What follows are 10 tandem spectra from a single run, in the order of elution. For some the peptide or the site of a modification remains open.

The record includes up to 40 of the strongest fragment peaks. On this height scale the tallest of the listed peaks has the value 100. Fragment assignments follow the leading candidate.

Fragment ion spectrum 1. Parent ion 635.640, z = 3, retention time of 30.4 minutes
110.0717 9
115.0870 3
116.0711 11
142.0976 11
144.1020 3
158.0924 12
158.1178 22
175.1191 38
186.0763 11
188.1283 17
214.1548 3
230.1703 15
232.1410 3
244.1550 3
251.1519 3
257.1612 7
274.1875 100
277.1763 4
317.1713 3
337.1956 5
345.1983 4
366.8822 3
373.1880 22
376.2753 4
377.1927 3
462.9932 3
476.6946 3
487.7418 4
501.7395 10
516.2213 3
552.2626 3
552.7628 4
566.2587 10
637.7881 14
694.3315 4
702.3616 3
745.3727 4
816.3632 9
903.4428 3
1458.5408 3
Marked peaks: y1 at 175.12 | y2 at 274.19 | y7 at 903.44 | b1 at 345.20 | b2++ at 251.15 | b4 at 745.37 | b4++ at 373.19 | b6++ at 501.74 | b7++ at 566.26 | b8++ at 637.79 | b9++ at 694.33 | b11++ at 816.36 | y1-NH3 at 158.09 | y2-NH3 at 257.16 | intact tag at 230.17
First choice: [TMT6plex]-DREDQEEE[Methyl]LEDVR
Probability: 0.85
Alternative assignments: something else 0.15

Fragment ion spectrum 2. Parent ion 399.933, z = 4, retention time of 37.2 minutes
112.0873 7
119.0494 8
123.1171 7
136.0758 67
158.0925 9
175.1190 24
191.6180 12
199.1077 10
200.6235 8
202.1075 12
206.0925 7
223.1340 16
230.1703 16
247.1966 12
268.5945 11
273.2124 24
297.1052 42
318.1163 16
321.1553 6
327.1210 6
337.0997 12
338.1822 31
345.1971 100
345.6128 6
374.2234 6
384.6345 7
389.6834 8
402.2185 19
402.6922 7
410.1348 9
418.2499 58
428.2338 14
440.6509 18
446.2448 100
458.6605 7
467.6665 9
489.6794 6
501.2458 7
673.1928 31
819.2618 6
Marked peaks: y1 at 175.12 | y2 at 338.18 | y3 at 501.25 | b1 at 345.20 | b2 at 446.24 | y1-NH3 at 158.09 | y2-NH3 at 321.16 | b2-H2O at 428.23 | a2 at 418.25 | imm. R-NH3 at 112.09 | imm. Y at 136.08 | intact tag at 230.17
First choice: [TMT6plex]-DTLPEDTGYYR with a calcium ion in place of two protons (+37.947 Da) (unlocalised)
Probability: 0.90
Alternative assignments: none in contention

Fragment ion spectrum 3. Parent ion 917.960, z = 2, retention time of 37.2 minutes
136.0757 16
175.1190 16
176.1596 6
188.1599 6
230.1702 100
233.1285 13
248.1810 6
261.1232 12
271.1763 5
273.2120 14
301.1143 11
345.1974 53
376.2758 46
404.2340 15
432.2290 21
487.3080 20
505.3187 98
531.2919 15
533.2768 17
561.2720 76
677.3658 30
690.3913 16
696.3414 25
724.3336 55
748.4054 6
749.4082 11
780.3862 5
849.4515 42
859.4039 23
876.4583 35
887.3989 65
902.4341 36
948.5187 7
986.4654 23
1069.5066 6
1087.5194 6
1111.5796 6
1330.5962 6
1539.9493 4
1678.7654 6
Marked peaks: y1 at 376.28 | y2 at 505.32 | y4 at 677.37 | y5 at 748.41 | y6 at 849.45 | y7 at 948.52 | y8 at 1111.58 | b1 at 345.20 | b2 at 432.23 | b3 at 561.27 | b4 at 724.33 | b5 at 887.40 | b6 at 986.47 | b7 at 1087.52 | b10 at 1330.60 | y2-H2O at 487.31 | b7-H2O at 1069.51 | a2 at 404.23 | a3 at 533.28 | a4 at 696.34 | a5 at 859.40 | imm. Y at 136.08 | intact tag at 230.17
First choice: [TMT6plex]-DSEYYVTAGDEK[TMT6plex]
Probability: 0.99
Alternative assignments: none in contention

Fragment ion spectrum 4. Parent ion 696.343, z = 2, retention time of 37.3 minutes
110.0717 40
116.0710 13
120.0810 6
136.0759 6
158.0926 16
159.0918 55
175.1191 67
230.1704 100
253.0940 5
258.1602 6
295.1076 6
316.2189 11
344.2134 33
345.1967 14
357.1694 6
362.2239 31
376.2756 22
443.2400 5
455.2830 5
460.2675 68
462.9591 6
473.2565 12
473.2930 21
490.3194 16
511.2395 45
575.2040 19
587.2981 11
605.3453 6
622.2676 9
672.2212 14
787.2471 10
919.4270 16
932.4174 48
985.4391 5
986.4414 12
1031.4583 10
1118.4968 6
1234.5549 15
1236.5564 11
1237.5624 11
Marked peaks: y1 at 175.12 | y3 at 460.27 | y8 at 919.43 | b1 at 344.21 | b2 at 473.26 | b4 at 587.30 | b7 at 932.42 | b8 at 1118.50 | y1-NH3 at 158.09 | y3-NH3 at 443.24 | a1 at 316.22 | imm. W at 159.09 | intact tag at 230.17
First choice: [TMT6plex]-NEGGE[Methyl]SDWVR
Probability: 0.70
Alternative assignments: [TMT6plex]-NEGGESD[Methyl]WVR 0.15
Same sequence; the site is what is uncertain.

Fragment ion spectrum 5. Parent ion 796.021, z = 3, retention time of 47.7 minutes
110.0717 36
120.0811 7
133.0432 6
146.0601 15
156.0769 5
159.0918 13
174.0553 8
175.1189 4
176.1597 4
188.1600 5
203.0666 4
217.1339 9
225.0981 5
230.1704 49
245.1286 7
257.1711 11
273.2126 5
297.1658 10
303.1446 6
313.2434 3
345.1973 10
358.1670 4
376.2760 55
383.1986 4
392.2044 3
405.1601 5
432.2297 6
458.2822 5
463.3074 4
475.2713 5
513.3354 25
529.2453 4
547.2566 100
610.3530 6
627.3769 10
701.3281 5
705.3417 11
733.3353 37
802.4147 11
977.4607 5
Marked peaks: y1 at 376.28 | y2 at 513.34 | y2++ at 257.17 | y3 at 627.38 | b1 at 345.20 | b2 at 432.23 | b3 at 547.26 | b4 at 733.34 | b6 at 977.46 | y3-NH3 at 610.35 | b3-H2O at 529.25 | a4 at 705.34 | int SD at 203.07 | int PF-CO at 217.13 | int PF at 245.13 | int PFC[Carbamidomethyl] at 405.16 | imm. H at 110.07 | imm. F at 120.08 | imm. C(cam) at 133.04 | imm. W at 159.09 | intact tag at 230.17
First choice: [TMT6plex]-DSDWPFC[Carbamidomethyl]SDDDW[Trp->Kynurenin]NHK[TMT6plex]
Probability: 0.85
Alternative assignments: something else 0.15

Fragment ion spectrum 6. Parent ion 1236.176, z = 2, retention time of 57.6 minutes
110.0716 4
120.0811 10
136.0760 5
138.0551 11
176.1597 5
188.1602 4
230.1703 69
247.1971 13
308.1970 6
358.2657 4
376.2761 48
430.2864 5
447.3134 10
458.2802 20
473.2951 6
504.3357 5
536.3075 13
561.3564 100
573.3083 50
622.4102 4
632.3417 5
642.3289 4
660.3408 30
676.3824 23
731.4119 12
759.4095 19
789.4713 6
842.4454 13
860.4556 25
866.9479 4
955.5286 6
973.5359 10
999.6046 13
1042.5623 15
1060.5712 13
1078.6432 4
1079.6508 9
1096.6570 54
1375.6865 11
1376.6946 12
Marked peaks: y1 at 376.28 | y2 at 447.31 | y3 at 504.34 | y4 at 561.36 | y5 at 676.38 | y6 at 789.47 | y8 at 999.60 | y9 at 1096.66 | b1 at 458.28 | b2 at 573.31 | b3 at 660.34 | b4 at 759.41 | b5 at 860.46 | b6 at 973.54 | b7 at 1060.57 | b9 at 1375.69 | y1-H2O at 358.27 | y9-H2O at 1078.64 | b3-H2O at 642.33 | b5-H2O at 842.45 | b6-H2O at 955.53 | b7-H2O at 1042.56 | a1 at 430.29 | a3 at 632.34 | a4 at 731.41 | int PPL at 308.20 | int PPLID at 536.31 | intact tag at 230.17 | b9 13C at 1376.69
First choice: [TMT6plex]-K[Succinyl]DSVTLSWEPPLIDGGAK[TMT6plex]
Probability: 0.90
Alternative assignments: none in contention

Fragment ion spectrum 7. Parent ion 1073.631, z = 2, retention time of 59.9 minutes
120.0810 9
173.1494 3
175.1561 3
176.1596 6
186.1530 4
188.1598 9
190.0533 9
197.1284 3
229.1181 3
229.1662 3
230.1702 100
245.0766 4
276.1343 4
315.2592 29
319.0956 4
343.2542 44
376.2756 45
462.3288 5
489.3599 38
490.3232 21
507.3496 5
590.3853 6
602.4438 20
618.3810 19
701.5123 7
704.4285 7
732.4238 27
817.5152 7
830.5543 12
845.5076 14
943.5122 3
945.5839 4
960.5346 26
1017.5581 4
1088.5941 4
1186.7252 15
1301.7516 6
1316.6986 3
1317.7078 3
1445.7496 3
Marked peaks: none made
First choice: unidentified

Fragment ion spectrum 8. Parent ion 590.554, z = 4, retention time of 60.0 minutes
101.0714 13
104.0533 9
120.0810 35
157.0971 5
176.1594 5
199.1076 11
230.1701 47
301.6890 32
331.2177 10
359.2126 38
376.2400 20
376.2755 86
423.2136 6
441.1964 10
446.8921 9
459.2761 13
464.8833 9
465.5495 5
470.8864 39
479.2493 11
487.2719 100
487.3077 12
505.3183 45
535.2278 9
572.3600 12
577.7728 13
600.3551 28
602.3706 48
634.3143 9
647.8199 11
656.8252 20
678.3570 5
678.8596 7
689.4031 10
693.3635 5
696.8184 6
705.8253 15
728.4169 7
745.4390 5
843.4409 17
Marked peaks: y1 at 376.28 | y2 at 505.32 | y3 at 602.37 | y3++ at 301.69 | y4 at 689.40 | y10++ at 693.36 | b1 at 359.21 | b2 at 487.27 | b3 at 600.36 | b4 at 728.42 | b5 at 843.44 | y2-H2O at 487.31 | a1 at 331.22 | a2 at 459.28 | a3 at 572.36 | imm. Q at 101.07 | imm. M at 104.05 | imm. F at 120.08 | intact tag at 230.17
First choice: [TMT6plex]-EQLQDMGLIDLFSPEK[TMT6plex] and a calcium ion in place of two protons (+37.947 Da), position not fixed by the fragments
Probability: 0.90
Alternative assignments: none in contention

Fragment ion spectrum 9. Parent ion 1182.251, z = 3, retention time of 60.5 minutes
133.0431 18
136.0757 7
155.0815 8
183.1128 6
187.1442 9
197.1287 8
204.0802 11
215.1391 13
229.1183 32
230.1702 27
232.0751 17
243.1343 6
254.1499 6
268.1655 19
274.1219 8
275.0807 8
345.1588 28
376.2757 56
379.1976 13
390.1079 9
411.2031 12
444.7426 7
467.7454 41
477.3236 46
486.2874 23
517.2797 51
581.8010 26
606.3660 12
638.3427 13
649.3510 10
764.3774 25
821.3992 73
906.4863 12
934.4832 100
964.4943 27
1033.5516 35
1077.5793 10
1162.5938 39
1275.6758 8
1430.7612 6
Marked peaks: y1 at 376.28 | y2 at 477.32 | y3 at 606.37 | y6 at 964.49 | y7 at 1077.58 | b3 at 486.29 | b4 at 649.35 | b5 at 764.38 | b6 at 821.40 | b7 at 934.48 | b8 at 1033.55 | b9 at 1162.59 | b10 at 1275.68 | a7 at 906.49 | int TI-CO at 187.14 | int TI-H2O at 197.13 | int C[Carbamidomethyl]A-CO at 204.08 | int TI at 215.14 | int VE at 229.12 | int C[Carbamidomethyl]A at 232.08 | int EL at 243.13 | int IC[Carbamidomethyl] at 274.12 | int C[Carbamidomethyl]N at 275.08 | int IC[Carbamidomethyl]A at 345.16 | int C[Carbamidomethyl]ND at 390.11 | imm. C(cam) at 133.04 | imm. Y at 136.08 | intact tag at 230.17
First choice: [TMT6plex]-AGQYDGLVELATIC[Carbamidomethyl]ALC[Carbamidomethyl]NDSSLD[Dehydrated]FNETK[TMT6plex]
Probability: 0.40
Alternative assignments: something else 0.60

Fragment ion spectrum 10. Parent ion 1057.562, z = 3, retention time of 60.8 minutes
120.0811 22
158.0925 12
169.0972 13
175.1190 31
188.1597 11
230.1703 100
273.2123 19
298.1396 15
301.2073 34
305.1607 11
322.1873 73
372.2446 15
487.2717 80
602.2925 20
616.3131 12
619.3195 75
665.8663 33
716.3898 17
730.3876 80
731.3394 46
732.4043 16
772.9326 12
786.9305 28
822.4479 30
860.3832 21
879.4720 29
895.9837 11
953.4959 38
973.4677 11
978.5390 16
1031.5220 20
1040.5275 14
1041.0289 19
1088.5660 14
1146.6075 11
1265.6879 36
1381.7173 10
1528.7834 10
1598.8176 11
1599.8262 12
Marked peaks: y1 at 175.12 | y2 at 322.19 | y5 at 619.32 | y6 at 732.40 | y7 at 879.47 | y8 at 978.54 | y11 at 1265.69 | y14 at 1598.82 | b1 at 301.21 | b2 at 372.24 | b3 at 487.27 | b4 at 616.31 | b5 at 731.34 | b6 at 860.38 | b7 at 973.47 | b8++ at 665.87 | b9++ at 730.39 | b10++ at 786.93 | b11++ at 822.45 | b12++ at 895.98 | b13++ at 953.50 | b15++ at 1040.53 | b17++ at 1146.61 | y1-NH3 at 158.09 | y2-NH3 at 305.16 | y5-NH3 at 602.29 | b15-H2O++ at 1031.52 | b16-NH3++ at 1088.57 | a1 at 273.21 | int PA at 169.10 | int PAE at 298.14 | imm. F at 120.08 | intact tag at 230.17 | b15++ 13C at 1041.03 | y14 13C at 1599.83
First choice: [TMT6plex]-AADEDELK[TMT6plex]EIAFDSSLVFIPAEFR
Probability: 0.99
Alternative assignments: none in contention

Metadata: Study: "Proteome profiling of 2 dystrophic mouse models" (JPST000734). The sample was taken from Mus musculus. Conditions of this sample: strain: C57BL/6 background; material: tibialis anterior muscle; health: mixed: healthy and Duchenne muscular dystrophy models; multiplexed genotypes: wild type, mdx, mdx52 (3 mice each); fraction: IEF fraction 10. Proteins were subjected to digestion with trypsin. Instrument: Q Exactive (fragmentation by HCD).